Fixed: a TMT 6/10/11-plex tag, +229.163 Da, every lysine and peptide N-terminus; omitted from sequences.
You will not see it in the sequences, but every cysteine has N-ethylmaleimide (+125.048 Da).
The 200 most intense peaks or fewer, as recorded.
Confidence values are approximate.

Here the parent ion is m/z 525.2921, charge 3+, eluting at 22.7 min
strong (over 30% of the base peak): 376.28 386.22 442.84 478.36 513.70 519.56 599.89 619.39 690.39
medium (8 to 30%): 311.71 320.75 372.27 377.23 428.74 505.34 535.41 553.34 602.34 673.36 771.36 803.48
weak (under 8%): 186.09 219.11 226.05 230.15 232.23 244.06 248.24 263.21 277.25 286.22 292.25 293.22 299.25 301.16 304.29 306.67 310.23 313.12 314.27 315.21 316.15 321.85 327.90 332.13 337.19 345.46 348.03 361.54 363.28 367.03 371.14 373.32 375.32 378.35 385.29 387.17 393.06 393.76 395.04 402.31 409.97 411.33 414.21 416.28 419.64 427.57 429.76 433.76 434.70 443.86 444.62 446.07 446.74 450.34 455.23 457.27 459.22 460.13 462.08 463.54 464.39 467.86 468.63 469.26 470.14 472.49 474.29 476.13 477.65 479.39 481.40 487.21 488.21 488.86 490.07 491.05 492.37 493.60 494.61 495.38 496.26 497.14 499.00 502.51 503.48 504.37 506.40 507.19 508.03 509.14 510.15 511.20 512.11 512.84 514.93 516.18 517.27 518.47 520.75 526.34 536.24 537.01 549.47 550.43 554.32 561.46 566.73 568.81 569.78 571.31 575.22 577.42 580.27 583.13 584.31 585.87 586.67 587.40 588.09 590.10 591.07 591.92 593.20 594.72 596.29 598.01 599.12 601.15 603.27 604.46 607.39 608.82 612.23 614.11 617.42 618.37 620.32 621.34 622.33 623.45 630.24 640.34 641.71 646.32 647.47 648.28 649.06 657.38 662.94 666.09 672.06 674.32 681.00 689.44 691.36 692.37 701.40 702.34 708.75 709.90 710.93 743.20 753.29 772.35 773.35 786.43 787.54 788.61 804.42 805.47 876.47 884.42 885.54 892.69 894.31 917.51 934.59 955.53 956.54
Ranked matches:
* WHSMLANEK, confident
Monoisotopic mass: 1572.8488 Da; Bond coverage: 7 of 8; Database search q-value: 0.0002; Protein match: SPRY domain-containing protein 4 (Spryd4, Q91WK1); Residues: 131-139; Protein's organism: Mus musculus; Neutral mass: 1572.854 Da
Peak annotations:
m/z 310.23: y3²⁺
m/z 311.71: b3-H2O²⁺
m/z 320.75: b3²⁺
m/z 376.28: y1
m/z 386.22: b4²⁺
m/z 402.31: y5²⁺
m/z 442.84: b5²⁺
m/z 467.86: y6²⁺
m/z 478.36: b6²⁺
m/z 505.34: y2
m/z 506.40: y2 iso1
m/z 519.56: precursor-H2O³⁺
m/z 535.41: b7²⁺
m/z 553.34: b2
m/z 554.32: b2 iso1
m/z 599.89: b8²⁺
m/z 602.34: y3-NH3
m/z 603.27: y3-NH3 iso1
m/z 619.39: y3
m/z 620.32: y3 iso1
m/z 640.34: b3
m/z 673.36: y4-NH3
m/z 674.32: y4-NH3 iso1
m/z 690.39: y4
m/z 691.36: y4 iso1
m/z 771.36: b4
m/z 772.35: b4 iso1
m/z 803.48: y5
m/z 804.42: y5 iso1
m/z 884.42: b5
m/z 885.54: b5 iso1
m/z 955.53: b6
m/z 956.54: b6 iso1

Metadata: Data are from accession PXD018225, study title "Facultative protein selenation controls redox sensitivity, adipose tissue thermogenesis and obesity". The material is from Mus musculus. The peptides come from proteins digested with trypsin. Instrument: LTQ Orbitrap Velos, CID. Fragment tolerance: 0.5 m/z.